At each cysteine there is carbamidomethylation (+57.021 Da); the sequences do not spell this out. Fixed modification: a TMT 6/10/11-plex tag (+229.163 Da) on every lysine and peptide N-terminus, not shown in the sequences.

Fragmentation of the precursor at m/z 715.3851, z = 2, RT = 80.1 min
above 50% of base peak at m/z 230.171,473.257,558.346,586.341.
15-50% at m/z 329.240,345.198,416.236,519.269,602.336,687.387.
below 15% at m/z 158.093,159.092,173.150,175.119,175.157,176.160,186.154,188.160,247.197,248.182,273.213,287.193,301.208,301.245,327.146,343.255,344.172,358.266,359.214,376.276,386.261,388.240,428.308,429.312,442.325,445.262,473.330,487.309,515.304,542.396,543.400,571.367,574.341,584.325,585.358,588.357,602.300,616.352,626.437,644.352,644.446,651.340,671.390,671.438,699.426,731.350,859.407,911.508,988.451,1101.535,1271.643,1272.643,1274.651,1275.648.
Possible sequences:
- VLEQPDGTWR (prob. 0.99)
Theoretical neutral mass: 1428.7564 Da | Mass error: -0.5 ppm | Share of listed intensity explained: 26% | From protein: Replication factor A protein 1 (RFA1, P22336) | Species: Saccharomyces cerevisiae | Order not fixed by the main ion series: P5-D6, G7-W9
Matched peaks: y1-NH3 = 158.09; W immonium = 159.09; y1 = 175.12; cleaved tag = 230.17; a1 = 301.25; b1 = 329.24; y2-NH3 = 344.17; b2 = 442.33; y4 = 519.27; b3 = 571.37; b4 = 699.43; y6 = 731.35; y7 = 859.41; b6 = 911.51; y8 = 988.45; y9 = 1101.54

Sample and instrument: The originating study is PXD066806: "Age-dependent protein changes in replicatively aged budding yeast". The sample material stems from Saccharomyces cerevisiae. The study asks which nuclear proteins change in abundance in the earliest stages of replicative aging in budding yeast. Nuclei from young daughter cells (about 0-2 generations) and moderately aged mother cells (about 6-7 generations) from mini-chemostat aging devices were compared by TMT proteomics, with 5 biological replicates per group multiplexed together. Conditions of this sample: strain: BY4743 (diploid); material: isolated nuclei. Protease for the digest: trypsin. Mass spectrometer used: Q Exactive.